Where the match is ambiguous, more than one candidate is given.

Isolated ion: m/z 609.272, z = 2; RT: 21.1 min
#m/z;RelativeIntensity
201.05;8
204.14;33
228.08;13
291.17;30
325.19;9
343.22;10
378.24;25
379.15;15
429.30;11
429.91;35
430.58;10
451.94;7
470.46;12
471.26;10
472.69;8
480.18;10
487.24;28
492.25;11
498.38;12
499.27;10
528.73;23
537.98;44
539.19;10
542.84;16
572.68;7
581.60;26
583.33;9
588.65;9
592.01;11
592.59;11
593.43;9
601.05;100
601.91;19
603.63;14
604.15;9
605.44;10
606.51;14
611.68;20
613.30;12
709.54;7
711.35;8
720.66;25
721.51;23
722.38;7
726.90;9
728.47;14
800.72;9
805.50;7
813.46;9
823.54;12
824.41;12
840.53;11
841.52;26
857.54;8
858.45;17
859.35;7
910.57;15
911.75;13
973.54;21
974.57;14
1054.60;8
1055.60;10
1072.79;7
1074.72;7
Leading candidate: GSTDHDNLSSGK (confident)
Modifications: none; Molecular formula: C47H76N16O22; Share of listed intensity explained: 19%; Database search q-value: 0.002; Termini: one end was not made by the enzyme
Assignments:
ion	m/z
y2	204.14
b3-18	228.08
y3	291.17
b4-18	343.22
y4	378.24
y8^2	429.30
b5-18	480.18
b5	498.38
y6	605.44
b6	613.30
b8 or y8-17	840.53
y8	857.54

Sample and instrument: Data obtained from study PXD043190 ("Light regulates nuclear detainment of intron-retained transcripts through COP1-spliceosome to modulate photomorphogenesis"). Sampled organism(s): Arabidopsis thaliana. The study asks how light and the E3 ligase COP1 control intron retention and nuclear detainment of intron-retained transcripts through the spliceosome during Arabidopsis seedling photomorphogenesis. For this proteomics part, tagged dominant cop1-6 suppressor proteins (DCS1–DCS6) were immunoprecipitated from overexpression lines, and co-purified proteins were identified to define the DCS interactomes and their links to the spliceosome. Recorded for this sample: genotype: DCS4 overexpression (Flag tag); treatment: immunoprecipitation bait DCS4 (Flag tag). Protein cleavage by trypsin. The peptide ions were fragmented by HCD; the mass spectrometer was Orbitrap Fusion. Low-resolution MS/MS; allow 0.5 m/z on fragment masses.